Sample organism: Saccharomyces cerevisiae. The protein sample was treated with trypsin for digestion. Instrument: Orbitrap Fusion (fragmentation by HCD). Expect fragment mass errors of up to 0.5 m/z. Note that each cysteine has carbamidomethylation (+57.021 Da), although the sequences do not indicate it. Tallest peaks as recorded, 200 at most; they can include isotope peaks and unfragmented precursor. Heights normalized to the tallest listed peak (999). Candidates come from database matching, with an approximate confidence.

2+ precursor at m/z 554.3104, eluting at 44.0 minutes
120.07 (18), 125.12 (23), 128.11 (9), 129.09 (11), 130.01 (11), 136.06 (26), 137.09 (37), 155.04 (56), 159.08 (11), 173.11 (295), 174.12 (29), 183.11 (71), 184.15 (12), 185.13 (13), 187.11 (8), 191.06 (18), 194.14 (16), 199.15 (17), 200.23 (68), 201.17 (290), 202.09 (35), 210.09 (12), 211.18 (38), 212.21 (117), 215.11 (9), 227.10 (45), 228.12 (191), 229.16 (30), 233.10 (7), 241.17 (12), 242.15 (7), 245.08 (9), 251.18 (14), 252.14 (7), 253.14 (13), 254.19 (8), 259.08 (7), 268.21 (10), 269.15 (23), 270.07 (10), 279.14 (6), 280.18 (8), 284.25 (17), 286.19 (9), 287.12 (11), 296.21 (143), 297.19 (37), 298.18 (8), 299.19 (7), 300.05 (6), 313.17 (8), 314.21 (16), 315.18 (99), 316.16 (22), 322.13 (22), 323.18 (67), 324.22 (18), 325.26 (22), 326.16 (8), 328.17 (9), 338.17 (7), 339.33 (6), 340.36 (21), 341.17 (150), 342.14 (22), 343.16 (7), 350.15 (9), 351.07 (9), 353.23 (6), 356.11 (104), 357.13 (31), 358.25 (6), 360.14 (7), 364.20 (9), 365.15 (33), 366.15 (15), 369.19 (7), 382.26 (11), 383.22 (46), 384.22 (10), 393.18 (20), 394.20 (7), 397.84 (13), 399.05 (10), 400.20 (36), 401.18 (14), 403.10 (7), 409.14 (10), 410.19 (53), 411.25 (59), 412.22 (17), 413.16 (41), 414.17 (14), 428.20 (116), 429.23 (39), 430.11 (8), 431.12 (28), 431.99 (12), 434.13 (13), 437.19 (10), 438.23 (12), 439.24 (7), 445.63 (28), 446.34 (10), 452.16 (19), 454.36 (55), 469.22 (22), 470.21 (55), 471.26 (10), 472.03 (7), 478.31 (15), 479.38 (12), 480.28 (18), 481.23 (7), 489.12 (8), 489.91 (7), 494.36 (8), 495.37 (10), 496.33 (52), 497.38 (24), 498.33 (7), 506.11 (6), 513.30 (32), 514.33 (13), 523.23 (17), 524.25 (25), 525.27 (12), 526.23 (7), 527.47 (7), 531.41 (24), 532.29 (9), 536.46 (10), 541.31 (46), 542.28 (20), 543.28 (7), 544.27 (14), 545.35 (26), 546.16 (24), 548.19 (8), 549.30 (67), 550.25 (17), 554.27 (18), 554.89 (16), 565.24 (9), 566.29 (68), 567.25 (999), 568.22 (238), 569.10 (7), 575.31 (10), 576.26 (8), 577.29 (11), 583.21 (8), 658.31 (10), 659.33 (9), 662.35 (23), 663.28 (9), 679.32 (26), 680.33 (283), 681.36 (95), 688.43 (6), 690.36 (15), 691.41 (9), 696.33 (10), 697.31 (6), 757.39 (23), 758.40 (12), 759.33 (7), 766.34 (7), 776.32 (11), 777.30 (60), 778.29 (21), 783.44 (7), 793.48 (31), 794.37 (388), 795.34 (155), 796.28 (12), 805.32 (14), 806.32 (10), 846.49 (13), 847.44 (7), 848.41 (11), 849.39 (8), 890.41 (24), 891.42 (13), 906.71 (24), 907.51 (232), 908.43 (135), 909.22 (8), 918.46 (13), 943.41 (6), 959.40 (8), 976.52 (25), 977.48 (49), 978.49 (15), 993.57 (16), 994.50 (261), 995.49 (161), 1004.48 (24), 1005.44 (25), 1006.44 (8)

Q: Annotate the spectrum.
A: y1 +K[+8.0142] = 155.04, y2 +G = 212.21, y3 +E = 341.17, y4 +E = 470.21, y5 +P = 567.25, y6 +L = 680.33, y7 +N = 794.37, y8 +L = 907.51, y9 +S = 994.50, b2 +LS = 201.17, b4 +LN = 428.20, b5 +L = 541.31, y1-H2O = 137.09, y3-H2O = 323.18, y5-H2O = 549.30, y6-H2O = 662.35, y8-NH3 = 890.41, y9-H2O = 976.52, y9-NH3 = 977.48, b2-H2O = 183.11, b3-H2O = 296.21, b4-H2O = 410.19, b4-NH3 = 411.25, b5-NH3 = 524.25, a2 = 173.11, a4 = 400.20, a5 = 513.30, b4-NH3 13C = 412.22, b4 13C = 429.23, y4 13C = 471.26, b5 13C = 542.28, y5-H2O 13C = 550.25, y5 13C = 568.22, y6-H2O 13C = 663.28, y6 13C = 681.36, y7 13C = 795.34, y8-NH3 13C = 891.42, y8 13C = 908.43, y9-NH3 13C = 978.49, y9 13C = 995.49

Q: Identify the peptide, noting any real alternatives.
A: LSLNLPEEGK[+8.0142]
Match probability: 99%

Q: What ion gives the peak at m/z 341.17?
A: The peak at m/z 341.17 belongs to y3, i.e. the last 3 residues (EGK), charge 1+.